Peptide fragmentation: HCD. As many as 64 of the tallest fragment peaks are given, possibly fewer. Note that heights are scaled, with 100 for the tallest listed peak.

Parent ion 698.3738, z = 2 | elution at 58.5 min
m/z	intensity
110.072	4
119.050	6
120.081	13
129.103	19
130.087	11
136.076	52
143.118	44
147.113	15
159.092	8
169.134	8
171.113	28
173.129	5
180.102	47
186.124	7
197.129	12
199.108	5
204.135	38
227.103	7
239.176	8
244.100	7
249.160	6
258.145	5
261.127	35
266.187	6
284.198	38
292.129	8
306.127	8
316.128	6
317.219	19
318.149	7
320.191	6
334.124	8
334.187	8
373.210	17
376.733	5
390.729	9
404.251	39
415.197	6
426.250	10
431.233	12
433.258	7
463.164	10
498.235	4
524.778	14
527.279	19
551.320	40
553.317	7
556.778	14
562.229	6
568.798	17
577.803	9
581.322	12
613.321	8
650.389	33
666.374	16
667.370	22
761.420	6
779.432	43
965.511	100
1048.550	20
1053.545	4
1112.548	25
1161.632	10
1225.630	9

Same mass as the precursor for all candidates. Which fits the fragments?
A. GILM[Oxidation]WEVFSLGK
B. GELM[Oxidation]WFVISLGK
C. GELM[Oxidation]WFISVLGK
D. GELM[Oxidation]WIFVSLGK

Candidate A: GILM[Oxidation]WEVFSLGK.

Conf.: very high
Explained peaks: 120.081 imm. F; 129.103 y1-H2O; 130.087 y1-NH3; 143.118 a2; 147.113 y1; 159.092 imm. W; 171.113 b2; 186.124 y2-H2O; 204.135 y2; 258.145 internal SLG; 261.127 internal LM[Oxidation]; 266.187 b3-H2O; 284.198 b3; 306.127 internal M[Oxidation]W-CO; 316.128 internal WE; 317.219 y3; 334.124 internal M[Oxidation]W; 404.251 y4; 415.197 internal WEV; 431.233 b4; 463.164 internal M[Oxidation]WE; 524.778 y9-CH4SO++; 551.320 y5; 553.317 b5-CH4SO; 556.778 y9++; 581.322 y10-CH4SO++; 613.321 y10++; 650.389 y6; 666.374 precursor-CH4SO++; 761.420 y7-H2O; 779.432 y7; 965.511 y8; 1048.550 y9-CH4SO; 1112.548 y9; 1161.632 y10-CH4SO; 1225.630 y10